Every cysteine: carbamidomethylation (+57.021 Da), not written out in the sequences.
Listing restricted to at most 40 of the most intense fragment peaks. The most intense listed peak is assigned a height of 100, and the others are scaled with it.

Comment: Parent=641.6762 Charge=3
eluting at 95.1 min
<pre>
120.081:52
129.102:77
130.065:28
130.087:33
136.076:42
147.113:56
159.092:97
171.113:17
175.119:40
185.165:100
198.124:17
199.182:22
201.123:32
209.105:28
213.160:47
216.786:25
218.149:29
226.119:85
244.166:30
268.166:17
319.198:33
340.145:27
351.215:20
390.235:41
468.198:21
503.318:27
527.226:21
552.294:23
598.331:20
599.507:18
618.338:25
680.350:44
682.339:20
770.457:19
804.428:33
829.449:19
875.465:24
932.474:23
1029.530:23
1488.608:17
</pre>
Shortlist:
* IVMAHAGITPQWDLATAK, 0.99
Modifications: none | Formula: C87H139N23O24S | Calculated mass: 1922.0084 Da | Error: -0.8 ppm | Bond coverage: 12 of 17 | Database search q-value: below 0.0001 | Protein: Bis(5'-nucleosyl)-tetraphosphatase, symmetrical (apaH, B4F2I4) | Protein's organism: Proteus mirabilis | Order taken from the database: I1-V2, M3-H5, A6-G7, I8-T9
What each peak is: 185.165 a2; 159.092 imm(W); 226.119 int. PQ; 129.102 y1-H2O; 147.113 y1; 213.160 b2; 680.350 b7; 390.235 y4; 130.087 y1-NH3; 319.198 y3; 804.428 y7; 201.123 y2-NH3; 218.149 y2; 209.105 int. AH; 340.145 int. MAH; 503.318 y5; 618.338 y6; 552.294 b5; 932.474 y8; 1029.530 y9; 527.226 int. PQWD; 171.113 int. GI; 198.124 int. PQ-CO

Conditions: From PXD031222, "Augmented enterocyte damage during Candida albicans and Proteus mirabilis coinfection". The study covers Candida albicans and Proteus mirabilis HI4320. The sample: strain: HI4320; medium: KBM cell culture medium; treatment: none (unconditioned medium); time: 5 h. The digestion used trypsin. Mass spectrometer used: Q Exactive HF.